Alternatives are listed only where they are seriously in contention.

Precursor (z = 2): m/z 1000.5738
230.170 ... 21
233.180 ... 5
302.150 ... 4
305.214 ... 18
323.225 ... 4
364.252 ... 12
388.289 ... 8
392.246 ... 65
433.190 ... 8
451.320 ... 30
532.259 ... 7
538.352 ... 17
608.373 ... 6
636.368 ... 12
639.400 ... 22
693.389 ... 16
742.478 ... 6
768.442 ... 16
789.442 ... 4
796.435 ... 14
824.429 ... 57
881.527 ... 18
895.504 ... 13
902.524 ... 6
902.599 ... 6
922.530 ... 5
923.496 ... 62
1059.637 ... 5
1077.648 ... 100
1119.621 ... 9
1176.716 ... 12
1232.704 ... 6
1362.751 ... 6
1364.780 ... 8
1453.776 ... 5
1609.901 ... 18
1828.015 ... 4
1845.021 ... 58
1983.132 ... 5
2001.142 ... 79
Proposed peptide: (tmtpro)-SPFGMVPVLETSK(tmtpro) (prob. 99%)
Modified residues: a TMTpro tag on the N-terminus and a TMTpro tag on K13 | Formula: C79[13C]14H152N16[15N]4O25S | Calculated mass: 1999.1309 Da | Share of listed intensity explained: 69% | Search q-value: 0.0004 | Neutral mass: 1999.133 Da
Peaks accounted for: y1 at 451.320; y2 at 538.352; y3 at 639.400; y4 at 768.442; y5 at 881.527; y7 at 1077.648; y8 at 1176.716; y10 at 1364.780; b1 at 392.246; b3 at 636.368; b4 at 693.389; b5 at 824.429; b6 at 923.496; b8 at 1119.621; b9 at 1232.704; y7-18 at 1059.637; y12-17^2 at 796.435; a1 at 364.252; a3 at 608.373; a6 at 895.504; int PFG at 302.150; int PFGM at 433.190; int PFGMV at 532.259; cleaved tag at 305.214

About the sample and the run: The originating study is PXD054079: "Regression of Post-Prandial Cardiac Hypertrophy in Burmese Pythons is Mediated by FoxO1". This sample is of Python bivittatus origin. Recorded for this sample: material: heart ventricle tissue; mixed: pooled feeding timepoints (TMT multiplex). Protease used: trypsin. Analysis was carried out on Q Exactive HF-X. These are deconvoluted peaks, so an ion of higher charge, the precursor included, can appear at its 1+ m/z.